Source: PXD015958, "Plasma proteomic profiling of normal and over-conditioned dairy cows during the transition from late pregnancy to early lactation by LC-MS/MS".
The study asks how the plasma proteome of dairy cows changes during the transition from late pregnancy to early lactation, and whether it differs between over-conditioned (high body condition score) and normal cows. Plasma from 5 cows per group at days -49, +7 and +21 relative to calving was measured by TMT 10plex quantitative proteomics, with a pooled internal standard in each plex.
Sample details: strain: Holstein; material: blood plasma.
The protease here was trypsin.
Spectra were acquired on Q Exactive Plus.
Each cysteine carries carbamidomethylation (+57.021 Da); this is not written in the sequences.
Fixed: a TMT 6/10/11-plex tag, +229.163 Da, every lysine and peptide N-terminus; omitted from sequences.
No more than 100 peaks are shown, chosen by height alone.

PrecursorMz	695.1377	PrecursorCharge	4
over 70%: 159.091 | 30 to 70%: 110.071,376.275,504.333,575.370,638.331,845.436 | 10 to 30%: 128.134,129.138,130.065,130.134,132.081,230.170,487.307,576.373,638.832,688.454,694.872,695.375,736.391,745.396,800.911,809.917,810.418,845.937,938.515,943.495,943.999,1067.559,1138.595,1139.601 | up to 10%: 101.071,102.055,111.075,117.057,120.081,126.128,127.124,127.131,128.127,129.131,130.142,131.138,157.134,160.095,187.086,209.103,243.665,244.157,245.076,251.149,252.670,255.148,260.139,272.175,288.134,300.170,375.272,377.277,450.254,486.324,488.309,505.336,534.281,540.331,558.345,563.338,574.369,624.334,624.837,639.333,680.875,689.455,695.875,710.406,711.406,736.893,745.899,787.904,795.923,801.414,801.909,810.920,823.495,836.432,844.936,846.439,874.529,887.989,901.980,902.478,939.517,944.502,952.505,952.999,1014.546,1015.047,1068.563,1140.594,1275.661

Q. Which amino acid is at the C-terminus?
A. Lysine, symbol K.

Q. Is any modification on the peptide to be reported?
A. None.

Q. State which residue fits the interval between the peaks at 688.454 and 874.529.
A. A difference of 186.075 is observed; it matches tryptophan (W), residue mass 186.079.

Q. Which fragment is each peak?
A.
101.071  Imm-Q
102.055  Imm-E
110.071  Imm-H
111.075  Imm-H M+1
120.081  Imm-F
126.128  tag reporter
127.124  tag reporter
127.131  tag reporter
128.127  tag reporter
128.134  tag reporter
129.131  tag reporter
129.138  tag reporter
130.134  tag reporter
130.142  tag reporter
131.138  tag reporter
159.091  Imm-W
160.095  Imm-W M+1
209.103  internal AH
230.170  tag ion
244.157  y2-NH3++
245.076  internal DE
251.149  internal HI
252.670  y2++
260.139  internal TW-CO
272.175  internal WL-CO
288.134  internal TW
300.170  internal WL
376.275  y1
377.277  y1 M+1
450.254  b2
486.324  y2-H2O
487.307  y2-NH3
488.309  y2-NH3 M+1
504.333  y2
505.336  y2 M+1
558.345  y3-NH3
563.338  b3
575.370  y3
576.373  y3 M+1
638.331  b9++
638.832  b9++ M+1
639.333  b9++ M+2
688.454  y4
689.455  y4 M+1
710.406  b4
711.406  b4 M+1
736.391  b11-H2O++
736.893  b11-H2O++ M+1
745.396  b11++
745.899  b11++ M+1
800.911  b12-H2O++
801.414  b12-H2O++ M+1
801.909  b12-H2O++ M+2
809.917  b12++
810.418  b12++ M+1
810.920  b12++ M+2
823.495  b5
836.432  b13-H2O++
845.436  b13++
845.937  b13++ M+1
846.439  b13++ M+2
874.529  y5
901.980  b14++
902.478  b14++ M+1
938.515  b6
939.517  b6 M+1
943.495  b15-H2O++
943.999  b15-H2O++ M+1
944.502  b15-H2O++ M+2
952.505  b15++
952.999  b15++ M+1
1067.559  b7
1068.563  b7 M+1
1138.595  b8
1139.601  b8 M+1
1275.661  b9

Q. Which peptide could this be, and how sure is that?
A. GYIFIDEAHITEALTWLAQK
Estimated probability: 0.99